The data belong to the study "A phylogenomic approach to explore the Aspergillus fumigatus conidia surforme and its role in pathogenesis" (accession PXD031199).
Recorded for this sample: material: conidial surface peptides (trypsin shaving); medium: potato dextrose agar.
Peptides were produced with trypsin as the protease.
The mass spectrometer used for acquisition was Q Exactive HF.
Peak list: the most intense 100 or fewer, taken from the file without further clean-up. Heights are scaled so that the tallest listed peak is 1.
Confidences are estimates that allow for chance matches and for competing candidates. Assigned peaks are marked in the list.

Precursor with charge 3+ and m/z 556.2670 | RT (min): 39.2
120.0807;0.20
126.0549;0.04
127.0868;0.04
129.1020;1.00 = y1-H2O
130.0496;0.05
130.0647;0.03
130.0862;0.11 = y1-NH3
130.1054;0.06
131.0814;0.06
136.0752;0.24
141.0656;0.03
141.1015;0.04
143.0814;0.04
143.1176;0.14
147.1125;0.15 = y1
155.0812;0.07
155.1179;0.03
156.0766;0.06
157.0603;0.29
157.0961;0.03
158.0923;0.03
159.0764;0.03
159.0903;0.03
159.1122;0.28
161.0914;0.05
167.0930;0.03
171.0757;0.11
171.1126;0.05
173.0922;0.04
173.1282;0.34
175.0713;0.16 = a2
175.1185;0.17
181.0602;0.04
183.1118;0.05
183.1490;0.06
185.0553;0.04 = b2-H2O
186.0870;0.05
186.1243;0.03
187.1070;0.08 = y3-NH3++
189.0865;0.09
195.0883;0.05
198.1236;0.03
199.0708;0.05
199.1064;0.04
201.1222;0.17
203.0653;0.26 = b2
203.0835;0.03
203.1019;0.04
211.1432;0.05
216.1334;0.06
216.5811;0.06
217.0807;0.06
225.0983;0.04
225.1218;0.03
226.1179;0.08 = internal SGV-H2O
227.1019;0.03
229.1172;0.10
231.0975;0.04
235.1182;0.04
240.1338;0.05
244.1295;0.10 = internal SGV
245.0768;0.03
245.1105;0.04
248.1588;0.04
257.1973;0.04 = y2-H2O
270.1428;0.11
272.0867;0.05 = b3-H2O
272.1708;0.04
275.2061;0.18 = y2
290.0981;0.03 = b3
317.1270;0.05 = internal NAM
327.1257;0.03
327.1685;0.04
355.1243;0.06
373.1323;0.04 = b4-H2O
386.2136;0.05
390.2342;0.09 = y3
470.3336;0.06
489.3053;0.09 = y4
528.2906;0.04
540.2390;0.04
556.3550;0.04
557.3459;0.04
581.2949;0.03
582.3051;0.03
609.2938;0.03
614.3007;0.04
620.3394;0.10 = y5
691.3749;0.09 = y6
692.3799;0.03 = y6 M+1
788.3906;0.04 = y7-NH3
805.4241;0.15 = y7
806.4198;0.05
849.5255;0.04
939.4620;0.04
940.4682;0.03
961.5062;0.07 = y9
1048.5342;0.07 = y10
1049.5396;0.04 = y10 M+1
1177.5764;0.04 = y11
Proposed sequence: SDSTVESGVNAMVDKK
How sure: high, 90%
Mods: none
Molecular formula: C67H115N19O28S
Calculated monoisotopic mass: 1665.7880 Da
Precursor error: -5.3 ppm
Cleavages seen: 12 of 15
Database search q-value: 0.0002
Order taken from the database: S1-D2, T4-V5, G8-V9